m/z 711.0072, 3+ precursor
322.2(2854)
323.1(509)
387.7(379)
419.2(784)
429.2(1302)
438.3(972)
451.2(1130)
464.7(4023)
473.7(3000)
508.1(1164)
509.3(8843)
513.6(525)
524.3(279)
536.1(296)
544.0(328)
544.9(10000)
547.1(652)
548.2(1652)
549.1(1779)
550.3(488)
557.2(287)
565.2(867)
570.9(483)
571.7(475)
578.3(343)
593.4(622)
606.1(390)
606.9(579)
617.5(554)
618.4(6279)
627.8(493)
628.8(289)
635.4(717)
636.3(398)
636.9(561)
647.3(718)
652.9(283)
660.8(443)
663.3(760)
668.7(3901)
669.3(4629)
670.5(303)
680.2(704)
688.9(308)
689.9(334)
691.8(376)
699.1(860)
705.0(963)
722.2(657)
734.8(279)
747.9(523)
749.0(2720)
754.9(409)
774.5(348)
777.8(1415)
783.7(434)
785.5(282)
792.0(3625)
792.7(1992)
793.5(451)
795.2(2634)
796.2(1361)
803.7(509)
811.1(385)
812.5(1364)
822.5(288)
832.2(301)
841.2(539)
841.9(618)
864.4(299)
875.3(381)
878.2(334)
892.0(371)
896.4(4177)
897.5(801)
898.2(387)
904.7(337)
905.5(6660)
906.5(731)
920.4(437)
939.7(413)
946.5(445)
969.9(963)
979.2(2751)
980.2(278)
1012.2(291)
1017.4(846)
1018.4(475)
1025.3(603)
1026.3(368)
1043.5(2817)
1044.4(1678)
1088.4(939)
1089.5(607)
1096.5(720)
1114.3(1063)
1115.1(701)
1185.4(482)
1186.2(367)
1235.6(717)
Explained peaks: {"y2": 322.2, "y4": 565.2, "y5": 680.2, "y6": 795.2, "y7": 896.4, "y8": 1043.5, "y10": 1185.4, "y10++": 593.4, "b1": 419.2, "b5": 875.3, "b5++": 438.3, "b6": 946.5, "b6++": 473.7, "b7": 1017.4, "b7++": 509.3, "b8++": 544.9, "b9": 1235.6, "b9++": 618.4, "b10++": 669.3, "b13++": 812.5, "b14++": 905.5, "b15++": 979.2, "y4-NH3": 548.2, "b15-H2O++": 969.9, "prec-H2O+++": 705.0, "y6 isotope": 796.2, "y7 isotope": 897.5, "b7 isotope": 1018.4, "y8 isotope": 1044.4}
Leading candidate: [+304.2054]-NPEETAAAFTDDGWFR (prob. 99%)
PTMs: an iTRAQ 8-plex tag on the N-terminus | Intensity explained: 58% | Bond coverage: 12 of 15 | Protein: Long-chain-fatty-acid--CoA ligase 4 (FAA4, P47912) | Taxon: Saccharomyces cerevisiae | Stretches of unproven order: P2-T5

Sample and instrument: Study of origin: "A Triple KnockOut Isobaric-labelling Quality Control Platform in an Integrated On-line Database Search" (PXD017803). The sample was sourced from Saccharomyces cerevisiae. The enzyme used for digestion was trypsin. The data were collected using CID fragmentation. The fragment scans are low resolution (about ±0.5 m/z).